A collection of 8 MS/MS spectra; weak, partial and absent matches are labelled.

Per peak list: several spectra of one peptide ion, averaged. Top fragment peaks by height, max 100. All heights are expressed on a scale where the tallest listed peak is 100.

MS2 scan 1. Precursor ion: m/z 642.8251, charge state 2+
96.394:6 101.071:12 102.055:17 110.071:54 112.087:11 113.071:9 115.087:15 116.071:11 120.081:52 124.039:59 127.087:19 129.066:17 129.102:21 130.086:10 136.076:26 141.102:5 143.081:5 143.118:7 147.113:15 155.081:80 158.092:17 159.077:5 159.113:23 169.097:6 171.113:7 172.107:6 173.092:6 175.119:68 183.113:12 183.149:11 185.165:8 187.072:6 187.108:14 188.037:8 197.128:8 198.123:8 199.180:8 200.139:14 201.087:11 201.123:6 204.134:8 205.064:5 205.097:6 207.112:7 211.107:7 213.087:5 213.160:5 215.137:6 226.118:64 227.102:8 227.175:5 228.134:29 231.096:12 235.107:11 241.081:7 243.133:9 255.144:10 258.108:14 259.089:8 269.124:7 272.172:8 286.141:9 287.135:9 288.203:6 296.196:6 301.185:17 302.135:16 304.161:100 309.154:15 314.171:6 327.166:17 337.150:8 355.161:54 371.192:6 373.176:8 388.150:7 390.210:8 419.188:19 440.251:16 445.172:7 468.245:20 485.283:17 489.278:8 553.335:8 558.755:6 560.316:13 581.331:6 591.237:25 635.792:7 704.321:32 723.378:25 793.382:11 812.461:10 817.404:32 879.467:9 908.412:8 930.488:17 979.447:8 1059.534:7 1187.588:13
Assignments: 175.119: y1; 304.161: y2; 419.188: y3; 591.237: y5; 704.321: y6; 817.404: y7; 930.488: y8; 1059.534: y9; 1187.588: y11; 155.081: b2; 226.118: b3; 355.161: b4; 468.245: b5; 581.331: b6; 158.092: y1-NH3; 287.135: y2-NH3; 337.150: b4-H2O; 127.087: a2; 198.123: a3; 327.166: a4; 440.251: a5; 553.335: a6; 258.108: int(GAE); 286.141: int(LGD); 314.171: int(AEL); 371.192: int(GAEL); 102.055: imm(E); 112.087: imm(R-NH3)
ID: PGAELLLGDDER - 99%

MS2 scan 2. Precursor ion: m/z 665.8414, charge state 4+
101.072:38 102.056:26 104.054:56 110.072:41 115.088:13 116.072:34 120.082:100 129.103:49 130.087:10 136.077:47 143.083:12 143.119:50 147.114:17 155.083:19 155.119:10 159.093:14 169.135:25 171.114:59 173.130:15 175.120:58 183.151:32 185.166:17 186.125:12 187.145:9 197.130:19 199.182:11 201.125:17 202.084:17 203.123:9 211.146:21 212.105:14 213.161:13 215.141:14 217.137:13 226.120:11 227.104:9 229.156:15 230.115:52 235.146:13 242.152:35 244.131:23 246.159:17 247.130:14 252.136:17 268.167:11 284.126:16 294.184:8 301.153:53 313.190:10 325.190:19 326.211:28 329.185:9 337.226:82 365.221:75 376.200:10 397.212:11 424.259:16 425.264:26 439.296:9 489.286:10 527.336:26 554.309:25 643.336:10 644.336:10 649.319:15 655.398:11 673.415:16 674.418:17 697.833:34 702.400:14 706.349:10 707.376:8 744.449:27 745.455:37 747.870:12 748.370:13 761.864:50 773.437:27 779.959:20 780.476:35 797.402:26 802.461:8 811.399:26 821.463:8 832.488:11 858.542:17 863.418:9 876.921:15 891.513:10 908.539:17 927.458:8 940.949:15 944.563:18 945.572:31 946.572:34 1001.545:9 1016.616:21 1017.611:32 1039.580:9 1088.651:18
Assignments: 175.120: y1; 425.264: y3; 554.309: y4; 780.476: y6; 908.539: y7; 1039.580: y8; 649.319: b5; 697.833: b11++; 761.864: b12++; 811.399: b13++; 876.921: b14++; 940.949: b15++; 891.513: y7-NH3; 101.072: imm(Q); 102.056: imm(E); 104.054: imm(M); 110.072: imm(H); 120.082: imm(F); 136.077: imm(Y)
ID: MRFVDEYRAPEQVMQLIEHLR - 90%

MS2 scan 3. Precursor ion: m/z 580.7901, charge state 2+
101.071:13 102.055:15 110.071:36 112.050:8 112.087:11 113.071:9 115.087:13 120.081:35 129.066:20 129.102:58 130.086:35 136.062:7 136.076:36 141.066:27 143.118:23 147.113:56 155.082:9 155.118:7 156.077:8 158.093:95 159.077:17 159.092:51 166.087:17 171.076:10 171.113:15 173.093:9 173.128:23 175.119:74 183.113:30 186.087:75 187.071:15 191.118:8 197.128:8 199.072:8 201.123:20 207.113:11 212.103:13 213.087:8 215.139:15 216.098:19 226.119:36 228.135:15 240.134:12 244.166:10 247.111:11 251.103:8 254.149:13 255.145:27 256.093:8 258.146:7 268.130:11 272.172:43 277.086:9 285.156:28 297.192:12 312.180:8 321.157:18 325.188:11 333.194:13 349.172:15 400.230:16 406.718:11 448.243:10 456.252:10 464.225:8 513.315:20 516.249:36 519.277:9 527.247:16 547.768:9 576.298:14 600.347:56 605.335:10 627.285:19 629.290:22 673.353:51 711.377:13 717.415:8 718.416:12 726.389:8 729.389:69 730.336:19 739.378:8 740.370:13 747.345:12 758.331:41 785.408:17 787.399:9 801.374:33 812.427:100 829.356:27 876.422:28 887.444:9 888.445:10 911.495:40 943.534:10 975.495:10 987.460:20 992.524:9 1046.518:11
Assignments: 175.119: y1; 272.172: y2; 400.230: y3; 513.315: y4; 600.347: y5; 729.389: y6; 876.422: y7; 975.495: y8; 186.087: b2; 285.156: b3; 255.145: y2-NH3; 711.377: y6-H2O; 812.427: y7-CH4SO; 911.495: y8-CH4SO; 268.130: b3-NH3; 158.093: a2; 101.071: imm(Q); 102.055: imm(E); 112.087: imm(R-NH3)
ID: NAVM(+15.99)ESLQPR - 99%

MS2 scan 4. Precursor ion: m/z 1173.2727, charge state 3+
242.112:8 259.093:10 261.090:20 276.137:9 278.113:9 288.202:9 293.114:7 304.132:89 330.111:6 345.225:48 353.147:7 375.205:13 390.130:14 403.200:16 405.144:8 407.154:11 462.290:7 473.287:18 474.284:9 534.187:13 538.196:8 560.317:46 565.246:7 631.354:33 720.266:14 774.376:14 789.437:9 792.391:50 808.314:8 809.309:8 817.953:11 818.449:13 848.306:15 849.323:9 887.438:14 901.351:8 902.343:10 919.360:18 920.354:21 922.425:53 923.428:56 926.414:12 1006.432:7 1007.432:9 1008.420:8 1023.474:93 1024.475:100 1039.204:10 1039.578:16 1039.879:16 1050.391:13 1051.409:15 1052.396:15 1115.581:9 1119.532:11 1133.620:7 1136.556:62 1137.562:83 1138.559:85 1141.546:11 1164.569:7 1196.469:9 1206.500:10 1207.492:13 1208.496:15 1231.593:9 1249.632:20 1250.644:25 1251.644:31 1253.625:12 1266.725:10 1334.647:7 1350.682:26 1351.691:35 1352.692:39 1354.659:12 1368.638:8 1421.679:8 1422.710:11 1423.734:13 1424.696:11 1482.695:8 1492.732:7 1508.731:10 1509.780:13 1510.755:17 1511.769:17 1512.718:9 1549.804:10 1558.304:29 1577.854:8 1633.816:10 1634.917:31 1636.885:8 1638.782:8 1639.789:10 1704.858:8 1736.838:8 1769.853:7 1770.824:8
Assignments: 462.290: y4; 1266.725: y12; 1577.854: y15; 789.437: y15++; 1634.917: y16; 817.953: y16++; 1509.780: y28++; 1558.304: y29++; 304.132: b3; 403.200: b4; 1770.824: b16; 1549.804: y29-NH3++; 276.137: a3; 375.205: a4; 818.449: y16++ iso1
ID: GM(+15.99)VVPGTLFEELGFNYIGPVDGHDVLGLITTLK - 60%

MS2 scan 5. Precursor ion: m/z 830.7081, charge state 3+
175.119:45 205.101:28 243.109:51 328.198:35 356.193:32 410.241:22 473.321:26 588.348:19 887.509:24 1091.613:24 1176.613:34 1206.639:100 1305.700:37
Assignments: 175.119: y1; 473.321: y4; 588.348: y5; 887.509: y7; 1176.613: y10; 205.101: a2
ID: MTGEFASDMSDAAGTMWLDVAKR - 60%

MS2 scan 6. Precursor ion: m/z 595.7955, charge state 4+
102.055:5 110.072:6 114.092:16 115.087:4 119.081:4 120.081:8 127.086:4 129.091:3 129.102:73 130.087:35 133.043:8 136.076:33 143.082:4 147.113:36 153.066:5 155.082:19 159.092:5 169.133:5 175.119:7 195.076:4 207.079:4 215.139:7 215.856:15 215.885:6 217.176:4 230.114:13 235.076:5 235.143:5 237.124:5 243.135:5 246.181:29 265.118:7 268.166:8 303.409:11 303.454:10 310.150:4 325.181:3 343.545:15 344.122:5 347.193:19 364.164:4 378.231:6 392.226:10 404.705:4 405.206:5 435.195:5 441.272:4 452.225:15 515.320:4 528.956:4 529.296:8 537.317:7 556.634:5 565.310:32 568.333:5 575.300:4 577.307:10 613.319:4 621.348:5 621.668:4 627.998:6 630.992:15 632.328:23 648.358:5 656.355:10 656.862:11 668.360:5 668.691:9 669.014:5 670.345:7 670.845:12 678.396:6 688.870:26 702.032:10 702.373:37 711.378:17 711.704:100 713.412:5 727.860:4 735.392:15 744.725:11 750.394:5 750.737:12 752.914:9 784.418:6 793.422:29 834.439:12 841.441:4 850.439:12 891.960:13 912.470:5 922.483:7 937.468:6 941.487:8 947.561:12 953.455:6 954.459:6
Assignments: 175.119: y1; 347.193: y5++; 404.705: y6++; 575.300: y9++; 632.328: y10++; 688.870: y11++; 752.914: y12++; 834.439: y13++; 556.634: y13+++; 891.960: y14++; 941.487: y15++; 627.998: y15+++; 235.076: b2; 207.079: a2; 120.081: imm(F); 136.076: imm(Y)
ID: M(+15.99)STYVDYKINLLDDNRFTR - 99%

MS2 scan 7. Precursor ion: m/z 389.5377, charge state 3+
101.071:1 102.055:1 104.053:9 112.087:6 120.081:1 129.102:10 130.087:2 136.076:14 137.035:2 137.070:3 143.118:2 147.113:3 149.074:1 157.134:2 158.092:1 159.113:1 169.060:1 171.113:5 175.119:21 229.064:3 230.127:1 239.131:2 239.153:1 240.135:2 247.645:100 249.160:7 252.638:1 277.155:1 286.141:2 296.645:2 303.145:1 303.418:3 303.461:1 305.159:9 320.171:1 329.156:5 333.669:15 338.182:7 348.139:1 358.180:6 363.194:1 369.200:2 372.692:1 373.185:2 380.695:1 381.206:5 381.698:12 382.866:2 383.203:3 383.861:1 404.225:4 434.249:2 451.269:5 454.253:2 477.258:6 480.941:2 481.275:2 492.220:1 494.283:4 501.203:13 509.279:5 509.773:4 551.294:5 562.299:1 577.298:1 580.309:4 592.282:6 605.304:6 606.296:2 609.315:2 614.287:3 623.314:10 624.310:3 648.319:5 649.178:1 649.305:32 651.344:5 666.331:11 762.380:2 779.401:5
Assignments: 175.119: y1; 338.182: y2; 451.269: y3; 580.309: y4; 651.344: y5; 779.401: y6; 454.253: y7++; 158.092: y1-NH3; 320.171: y2-H2O; 562.299: y4-H2O; 762.380: y6-NH3; 381.206: y6-H2O++; 509.279: y8-H2O++; 509.773: y8-NH3++; 383.861: prec-NH3+++; 101.071: imm(Q); 102.055: imm(E); 104.053: imm(M); 112.087: imm(R-NH3); 136.076: imm(Y)
ID: MQKQAELYR - 99%

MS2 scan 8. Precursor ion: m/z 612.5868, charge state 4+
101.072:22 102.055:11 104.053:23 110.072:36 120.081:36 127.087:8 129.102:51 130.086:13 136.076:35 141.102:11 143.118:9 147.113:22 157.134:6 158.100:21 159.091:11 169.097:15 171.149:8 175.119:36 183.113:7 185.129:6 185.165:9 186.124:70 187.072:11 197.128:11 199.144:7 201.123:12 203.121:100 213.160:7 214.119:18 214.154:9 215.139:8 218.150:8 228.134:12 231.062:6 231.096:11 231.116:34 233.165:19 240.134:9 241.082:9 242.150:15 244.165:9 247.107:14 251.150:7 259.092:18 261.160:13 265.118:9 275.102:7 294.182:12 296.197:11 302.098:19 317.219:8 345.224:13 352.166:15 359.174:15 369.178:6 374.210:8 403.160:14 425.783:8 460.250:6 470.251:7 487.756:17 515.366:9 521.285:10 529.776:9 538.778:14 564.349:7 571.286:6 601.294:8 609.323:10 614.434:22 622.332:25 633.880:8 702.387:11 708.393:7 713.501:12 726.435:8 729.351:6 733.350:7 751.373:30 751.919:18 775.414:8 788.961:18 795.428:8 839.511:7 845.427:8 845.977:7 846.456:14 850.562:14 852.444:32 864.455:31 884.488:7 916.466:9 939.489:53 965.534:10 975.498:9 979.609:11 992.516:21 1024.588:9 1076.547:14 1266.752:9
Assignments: 175.119: y1; 515.366: y4; 614.434: y5; 713.501: y6; 850.562: y7; 425.783: y7++; 979.609: y8; 1266.752: y11; 633.880: y11++; 788.961: y14++; 214.119: b2; 186.124: a2; 102.055: imm(E); 110.072: imm(H)
ID: NVDDALKN(+0.98)PNVTSVEHVVVLKR - 75%; else N(+0.98)VDDALKNPNVTSVEHVVVLKR - 10%; else NVDDALKNPN(+0.98)VTSVEHVVVLKR - 5%

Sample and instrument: Source organism: Escherichia coli. Precursor fragmentation: HCD.